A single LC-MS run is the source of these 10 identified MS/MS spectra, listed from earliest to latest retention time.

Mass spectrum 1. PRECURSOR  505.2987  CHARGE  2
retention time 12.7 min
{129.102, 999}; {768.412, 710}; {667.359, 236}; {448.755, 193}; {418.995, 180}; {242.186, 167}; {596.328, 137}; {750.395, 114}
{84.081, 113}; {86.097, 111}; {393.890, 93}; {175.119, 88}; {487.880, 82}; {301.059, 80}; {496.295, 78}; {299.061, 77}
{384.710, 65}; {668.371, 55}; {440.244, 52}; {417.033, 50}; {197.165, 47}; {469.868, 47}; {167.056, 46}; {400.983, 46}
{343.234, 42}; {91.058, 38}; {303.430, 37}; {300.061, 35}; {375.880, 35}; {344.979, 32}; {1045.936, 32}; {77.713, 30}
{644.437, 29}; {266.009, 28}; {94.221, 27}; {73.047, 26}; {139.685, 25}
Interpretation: IKTAGLNHR
Conf.: very high
Not ruled out: none
Explained peaks: 768.412: y7, 667.359: y6, 448.755: y8^2+, 242.186: b2, 596.328: y5, 750.395: y7-H2O, 84.081: immonium K-NH3, 86.097: immonium L/I, 175.119: y1, 496.295: p-H2O^2+, 384.710: y7^2+, 440.244: y8-NH3^2+, 343.234: b3

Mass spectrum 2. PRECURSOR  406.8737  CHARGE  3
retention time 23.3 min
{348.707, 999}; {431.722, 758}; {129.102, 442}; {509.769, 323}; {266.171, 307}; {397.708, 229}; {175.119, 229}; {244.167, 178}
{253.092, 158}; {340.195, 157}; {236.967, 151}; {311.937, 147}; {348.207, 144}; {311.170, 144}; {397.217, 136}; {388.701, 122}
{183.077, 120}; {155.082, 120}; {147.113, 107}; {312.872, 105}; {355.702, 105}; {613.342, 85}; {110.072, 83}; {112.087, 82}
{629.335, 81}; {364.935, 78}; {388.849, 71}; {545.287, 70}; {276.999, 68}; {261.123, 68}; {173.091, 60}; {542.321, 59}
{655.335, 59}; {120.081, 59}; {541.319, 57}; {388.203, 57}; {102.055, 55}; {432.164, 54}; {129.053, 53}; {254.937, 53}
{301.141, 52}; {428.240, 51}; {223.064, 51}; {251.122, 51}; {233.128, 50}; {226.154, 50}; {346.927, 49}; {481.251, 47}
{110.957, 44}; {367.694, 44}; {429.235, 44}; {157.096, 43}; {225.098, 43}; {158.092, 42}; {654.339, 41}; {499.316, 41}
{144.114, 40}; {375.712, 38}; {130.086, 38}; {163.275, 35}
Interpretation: EAGVSEDTRVR
Conf.: very high
Not ruled out: none
Explained peaks: 431.722: y7^2+, 509.769: y9^2+, 266.171: y4^2+, 175.119: y1, 183.077: b2-H2O, 112.087: immonium R-NH3, 629.335: y5-NH3, 545.287: y10^2+, 173.091: a2, 388.203: y6^2+, 102.055: a1, 481.251: y8^2+, 158.092: y1-NH3

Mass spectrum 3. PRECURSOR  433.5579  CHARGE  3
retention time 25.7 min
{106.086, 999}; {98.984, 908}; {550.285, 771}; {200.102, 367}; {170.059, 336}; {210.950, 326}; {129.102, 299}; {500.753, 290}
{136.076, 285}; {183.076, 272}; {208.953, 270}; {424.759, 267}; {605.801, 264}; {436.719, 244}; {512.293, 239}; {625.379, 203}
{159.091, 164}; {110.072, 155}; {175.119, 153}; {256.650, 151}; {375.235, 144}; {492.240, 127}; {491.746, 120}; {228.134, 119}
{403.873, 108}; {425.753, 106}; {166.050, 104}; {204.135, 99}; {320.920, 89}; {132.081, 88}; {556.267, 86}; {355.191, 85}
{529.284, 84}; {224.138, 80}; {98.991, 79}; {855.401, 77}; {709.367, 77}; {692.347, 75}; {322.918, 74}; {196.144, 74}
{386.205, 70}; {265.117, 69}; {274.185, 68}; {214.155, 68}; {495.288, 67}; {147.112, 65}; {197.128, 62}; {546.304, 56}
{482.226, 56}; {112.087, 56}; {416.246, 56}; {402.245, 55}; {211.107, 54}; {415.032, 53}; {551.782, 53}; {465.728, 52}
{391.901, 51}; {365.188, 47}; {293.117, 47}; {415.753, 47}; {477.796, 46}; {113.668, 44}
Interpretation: AQVQYYGTGRR
Conf.: very high
Not ruled out: none
Explained peaks: 550.285: y9^2+, 200.102: b2, 500.753: y8^2+, 136.076: immonium Y, 183.076: b2-NH3, 605.801: y10-NH3^2+, 436.719: y7^2+, 175.119: y1, 492.240: y8-NH3^2+, 491.746: y8-H2O^2+, 355.191: y6^2+, 529.284: y5-NH3, 855.401: y7-NH3, 709.367: y6, 692.347: y6-NH3, 546.304: y5, 112.087: immonium R-NH3

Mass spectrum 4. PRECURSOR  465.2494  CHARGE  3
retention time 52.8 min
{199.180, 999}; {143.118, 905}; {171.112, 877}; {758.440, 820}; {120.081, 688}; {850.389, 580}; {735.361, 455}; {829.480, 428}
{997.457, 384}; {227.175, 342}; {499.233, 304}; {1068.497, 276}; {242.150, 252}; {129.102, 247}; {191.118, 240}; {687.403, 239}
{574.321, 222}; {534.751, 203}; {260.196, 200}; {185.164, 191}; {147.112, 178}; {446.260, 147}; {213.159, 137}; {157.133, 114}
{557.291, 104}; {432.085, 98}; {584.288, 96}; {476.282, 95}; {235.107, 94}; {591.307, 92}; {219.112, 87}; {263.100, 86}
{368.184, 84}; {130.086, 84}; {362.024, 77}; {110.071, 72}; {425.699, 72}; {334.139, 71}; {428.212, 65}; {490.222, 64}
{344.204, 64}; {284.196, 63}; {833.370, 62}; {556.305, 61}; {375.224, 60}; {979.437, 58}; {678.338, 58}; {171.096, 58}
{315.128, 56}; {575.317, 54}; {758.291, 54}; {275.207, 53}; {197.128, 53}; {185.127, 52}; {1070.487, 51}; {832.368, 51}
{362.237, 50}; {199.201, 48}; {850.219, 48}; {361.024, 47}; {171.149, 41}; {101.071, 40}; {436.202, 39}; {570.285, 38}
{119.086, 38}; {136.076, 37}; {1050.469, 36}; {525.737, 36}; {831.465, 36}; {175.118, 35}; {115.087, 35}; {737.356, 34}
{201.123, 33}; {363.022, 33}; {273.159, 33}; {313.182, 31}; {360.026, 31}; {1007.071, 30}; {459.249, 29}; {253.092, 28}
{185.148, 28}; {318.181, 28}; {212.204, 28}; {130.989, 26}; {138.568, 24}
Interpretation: IIVAFDGSDNSKK
Conf.: very high
Not ruled out: none
Explained peaks: 199.180: a2, 120.081: immonium F, 850.389: y8, 735.361: y7, 997.457: y9, 227.175: b2, 499.233: y9^2+, 1068.497: y10, 129.102: y1-H2O, 191.118: internal-AF-CO, 534.751: y10^2+, 185.164: internal-IV-CO, 147.112: y1, 213.159: internal-IV, 584.288: y11^2+, 476.282: y4, 235.107: internal-FD-CO, 591.307: y5, 219.112: internal-AF, 263.100: internal-FD, 368.184: y7^2+, 130.086: y1-NH3, 425.699: y8^2+, 334.139: internal-AFD, 490.222: y9-H2O^2+, 284.196: internal-IVA, 833.370: y8-NH3, 979.437: y9-H2O, 678.338: y6, 275.207: y2, 362.237: y3, 459.249: p-H2O^3+, 318.181: internal-VAF
Probable co-eluting peptide: VAALQADLK/2 at m/z 464.78, with 171.112: b2, 242.150: b3, 260.196: y2, 375.224: y3, 446.260: y4, 574.321: y5, 687.403: y6, 758.440: y7, 829.480: y8

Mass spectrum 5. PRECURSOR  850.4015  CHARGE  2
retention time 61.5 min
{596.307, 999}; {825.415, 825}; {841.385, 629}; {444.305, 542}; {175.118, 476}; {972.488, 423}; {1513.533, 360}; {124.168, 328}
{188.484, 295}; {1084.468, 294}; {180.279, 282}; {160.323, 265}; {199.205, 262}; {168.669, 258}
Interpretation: YTEDTTFPEGDLRR
Conf.: high
Not ruled out: none
Explained peaks: 596.307: y10^2+, 825.415: y7-NH3, 841.385: p-H2O^2+, 444.305: y3, 175.118: y1, 972.488: y8-NH3, 1084.468: b9

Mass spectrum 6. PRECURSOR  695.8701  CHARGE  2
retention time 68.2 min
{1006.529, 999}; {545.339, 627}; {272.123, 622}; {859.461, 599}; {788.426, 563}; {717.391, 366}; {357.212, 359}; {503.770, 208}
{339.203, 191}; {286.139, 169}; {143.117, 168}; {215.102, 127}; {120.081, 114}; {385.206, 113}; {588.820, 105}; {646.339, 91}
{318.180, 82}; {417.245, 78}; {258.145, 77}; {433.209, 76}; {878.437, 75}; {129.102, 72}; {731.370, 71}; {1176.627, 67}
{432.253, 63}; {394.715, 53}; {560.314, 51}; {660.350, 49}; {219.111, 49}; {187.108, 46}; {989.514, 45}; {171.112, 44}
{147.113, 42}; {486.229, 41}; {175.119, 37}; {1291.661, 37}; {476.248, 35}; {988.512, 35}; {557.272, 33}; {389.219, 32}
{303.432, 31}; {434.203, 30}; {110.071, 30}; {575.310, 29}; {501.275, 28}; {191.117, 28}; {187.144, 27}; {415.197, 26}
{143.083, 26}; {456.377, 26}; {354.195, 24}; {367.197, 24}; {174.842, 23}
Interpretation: VDGIFAAGDIREK
Conf.: very high
Not ruled out: none
Explained peaks: 1006.529: y9, 545.339: y4, 272.123: b3, 859.461: y8, 788.426: y7, 717.391: y6, 357.212: a4, 503.770: y9^2+, 286.139: internal-DGI, 143.117: internal-GI-CO, 215.102: b2, 120.081: immonium F, 385.206: b4, 588.820: y11^2+, 646.339: y12^2+, 318.180: internal-GIF, 258.145: y2-H2O, 433.209: internal-DGIF, 129.102: y1-H2O, 731.370: b8, 1176.627: y11, 432.253: y3, 394.715: y7^2+, 560.314: y10^2+, 219.111: internal-FA, 187.108: a2, 989.514: y9-NH3, 171.112: internal-GI, 147.113: y1, 1291.661: y12, 988.512: y9-H2O, 389.219: internal-GIFA, 191.117: internal-FA-CO, 143.083: internal-AA, 367.197: b4-H2O

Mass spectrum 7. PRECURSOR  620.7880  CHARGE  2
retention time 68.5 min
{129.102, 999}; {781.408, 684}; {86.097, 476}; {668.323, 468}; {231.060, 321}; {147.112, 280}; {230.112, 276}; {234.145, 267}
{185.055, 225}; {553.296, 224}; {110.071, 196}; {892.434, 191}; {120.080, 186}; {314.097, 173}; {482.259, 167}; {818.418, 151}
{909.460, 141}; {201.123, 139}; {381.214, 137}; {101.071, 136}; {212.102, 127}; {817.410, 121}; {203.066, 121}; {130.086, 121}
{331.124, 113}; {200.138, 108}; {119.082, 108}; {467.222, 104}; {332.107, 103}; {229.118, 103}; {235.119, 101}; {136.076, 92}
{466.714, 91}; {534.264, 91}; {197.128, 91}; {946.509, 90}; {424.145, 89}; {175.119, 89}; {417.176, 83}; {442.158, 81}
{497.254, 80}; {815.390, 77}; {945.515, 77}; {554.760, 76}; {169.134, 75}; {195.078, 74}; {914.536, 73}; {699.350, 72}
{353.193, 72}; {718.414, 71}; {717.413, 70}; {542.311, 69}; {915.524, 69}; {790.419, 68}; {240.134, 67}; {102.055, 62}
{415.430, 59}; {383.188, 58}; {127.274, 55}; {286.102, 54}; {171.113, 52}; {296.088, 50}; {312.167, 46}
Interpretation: DDTQLDATFSK
Conf.: very high
Not ruled out: none
Explained peaks: 129.102: y1-H2O, 781.408: y7, 86.097: immonium L/I, 668.323: y6, 231.060: b2, 147.112: y1, 230.112: internal-TQ, 234.145: y2, 553.296: y5, 892.434: y8-NH3, 120.080: immonium F, 314.097: b3-H2O, 482.259: y4, 909.460: y8, 201.123: internal-LD-CO, 381.214: y3, 101.071: immonium Q, 212.102: internal-TQ-H2O, 203.066: a2, 130.086: y1-NH3, 332.107: b3, 229.118: internal-LD, 442.158: b4-H2O, 554.760: y10-NH3^2+

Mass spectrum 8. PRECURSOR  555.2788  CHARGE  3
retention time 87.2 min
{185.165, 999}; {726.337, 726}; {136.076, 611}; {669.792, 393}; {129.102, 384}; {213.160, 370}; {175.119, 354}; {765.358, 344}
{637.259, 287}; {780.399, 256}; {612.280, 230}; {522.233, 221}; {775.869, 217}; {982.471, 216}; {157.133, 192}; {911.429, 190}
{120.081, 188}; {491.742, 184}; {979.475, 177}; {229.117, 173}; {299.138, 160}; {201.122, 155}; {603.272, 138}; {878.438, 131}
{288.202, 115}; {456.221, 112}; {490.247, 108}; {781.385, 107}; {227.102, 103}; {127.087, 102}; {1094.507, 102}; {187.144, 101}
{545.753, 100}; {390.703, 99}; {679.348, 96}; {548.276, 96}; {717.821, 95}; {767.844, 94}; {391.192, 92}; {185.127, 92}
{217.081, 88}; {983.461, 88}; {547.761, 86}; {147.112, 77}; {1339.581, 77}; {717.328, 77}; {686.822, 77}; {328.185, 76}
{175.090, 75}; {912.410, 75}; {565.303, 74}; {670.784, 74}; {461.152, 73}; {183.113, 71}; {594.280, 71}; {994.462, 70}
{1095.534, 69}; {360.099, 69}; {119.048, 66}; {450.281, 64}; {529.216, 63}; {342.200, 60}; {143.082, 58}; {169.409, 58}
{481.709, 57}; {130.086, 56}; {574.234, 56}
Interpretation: IVLDEDTLKDMSER
Conf.: very high
Not ruled out: none
Explained peaks: 185.165: a2, 726.337: y12^2+, 669.792: y11^2+, 213.160: b2, 175.119: y1, 765.358: y6, 637.259: y5, 612.280: y10^2+, 522.233: y4, 775.869: y13^2+, 979.475: y8, 229.117: internal-LD, 201.122: internal-LD-CO, 603.272: y10-H2O^2+, 878.438: y7, 490.247: y8^2+, 1094.507: y9, 717.821: y12-NH3^2+, 391.192: y3, 217.081: internal-DT, 547.761: y9^2+, 717.328: y12-H2O^2+, 328.185: internal-VLD, 461.152: internal-DEDT

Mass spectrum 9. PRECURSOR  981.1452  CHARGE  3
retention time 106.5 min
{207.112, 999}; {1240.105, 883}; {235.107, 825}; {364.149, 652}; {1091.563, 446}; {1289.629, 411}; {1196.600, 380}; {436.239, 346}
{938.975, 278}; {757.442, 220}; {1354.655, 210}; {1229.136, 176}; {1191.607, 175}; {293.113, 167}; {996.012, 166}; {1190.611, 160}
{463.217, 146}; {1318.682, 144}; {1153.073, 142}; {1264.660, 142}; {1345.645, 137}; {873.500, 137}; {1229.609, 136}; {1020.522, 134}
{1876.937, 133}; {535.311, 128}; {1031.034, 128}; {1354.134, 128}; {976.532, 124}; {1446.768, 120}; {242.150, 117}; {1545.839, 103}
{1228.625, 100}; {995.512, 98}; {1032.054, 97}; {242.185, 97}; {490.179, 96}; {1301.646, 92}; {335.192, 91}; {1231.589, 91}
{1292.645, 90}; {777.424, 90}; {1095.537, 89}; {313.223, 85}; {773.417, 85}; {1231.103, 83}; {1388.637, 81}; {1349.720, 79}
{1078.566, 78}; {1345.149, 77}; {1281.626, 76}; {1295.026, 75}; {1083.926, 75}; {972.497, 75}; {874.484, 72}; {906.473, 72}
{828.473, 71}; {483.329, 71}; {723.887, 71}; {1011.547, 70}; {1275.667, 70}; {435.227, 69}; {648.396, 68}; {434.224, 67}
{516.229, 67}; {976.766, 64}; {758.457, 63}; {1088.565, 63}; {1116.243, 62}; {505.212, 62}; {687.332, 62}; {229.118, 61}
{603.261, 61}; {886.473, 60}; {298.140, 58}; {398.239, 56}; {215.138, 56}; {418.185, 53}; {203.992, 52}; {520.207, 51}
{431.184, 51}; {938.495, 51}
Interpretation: AYEVSSDEAISEDVKQVANEELVTTSK
Conf.: very high
Not ruled out: none
Explained peaks: 207.112: a2, 1240.105: y23^2+, 235.107: b2, 364.149: b3, 1091.563: y10, 1289.629: y24^2+, 1196.600: y22^2+, 436.239: y4, 938.975: y17^2+, 1354.655: b25^2+, 1191.607: y11 13C, 293.113: internal-YE, 996.012: y18^2+ 13C, 1190.611: y11, 463.217: b4, 1318.682: y12, 1153.073: y21^2+, 1345.645: b25-H2O^2+, 1020.522: y9, 1876.937: y17, 535.311: y5, 1031.034: y19^2+, 1354.134: y25^2+, 1446.768: y13, 1545.839: y14, 995.512: y18^2+, 1301.646: y12-NH3, 335.192: y3, 1231.589: y23-NH3^2+, 777.424: y7, 773.417: y14^2+, 1231.103: y23-H2O^2+, 1345.149: y25-H2O^2+, 906.473: y8, 723.887: y13^2+, 648.396: y6, 229.118: internal-EV, 886.473: y16-H2O^2+

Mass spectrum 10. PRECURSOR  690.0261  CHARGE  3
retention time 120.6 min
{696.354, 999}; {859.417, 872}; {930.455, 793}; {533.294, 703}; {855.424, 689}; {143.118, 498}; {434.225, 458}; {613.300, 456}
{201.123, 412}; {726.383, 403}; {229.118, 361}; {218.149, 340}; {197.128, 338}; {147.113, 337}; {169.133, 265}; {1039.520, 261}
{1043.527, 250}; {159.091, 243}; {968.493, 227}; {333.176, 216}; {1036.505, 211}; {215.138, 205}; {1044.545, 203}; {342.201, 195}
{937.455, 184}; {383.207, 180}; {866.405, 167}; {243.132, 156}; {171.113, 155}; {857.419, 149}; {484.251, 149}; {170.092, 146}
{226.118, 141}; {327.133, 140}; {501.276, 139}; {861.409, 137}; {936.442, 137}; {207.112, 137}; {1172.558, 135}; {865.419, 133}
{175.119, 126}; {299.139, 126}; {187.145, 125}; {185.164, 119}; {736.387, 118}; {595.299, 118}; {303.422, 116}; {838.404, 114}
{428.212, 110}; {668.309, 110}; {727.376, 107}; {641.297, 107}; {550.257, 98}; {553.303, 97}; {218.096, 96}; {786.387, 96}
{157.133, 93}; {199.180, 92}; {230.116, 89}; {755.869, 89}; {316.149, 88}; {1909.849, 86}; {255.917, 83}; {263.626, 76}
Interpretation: GIPVWTEIELAYYVTDAK
Conf.: very high
Not ruled out: none
Explained peaks: 696.354: y6, 859.417: y7, 930.455: y8, 533.294: y5, 143.118: a2, 434.225: y4, 613.300: internal-PVWTE, 201.123: y2-NH3, 726.383: internal-PVWTEI, 218.149: y2, 197.128: internal-PV, 147.113: y1, 169.133: internal-PV-CO, 159.091: immonium W, 333.176: y3, 215.138: internal-EI-CO, 383.207: internal-PVW, 243.132: internal-EI, 171.113: b2, 484.251: internal-PVWT, 327.133: internal-YY, 299.139: internal-YY-CO, 316.149: y3-NH3

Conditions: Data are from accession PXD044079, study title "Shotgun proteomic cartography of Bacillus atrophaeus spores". Derived from Bacillus atrophaeus ATCC 9372. Conditions of this sample: strain: ATCC 9372; material: spores; extract: SDS-PAGE single band, trypsin digest. Digestion enzyme: trypsin. These spectra were measured on Q Exactive HF.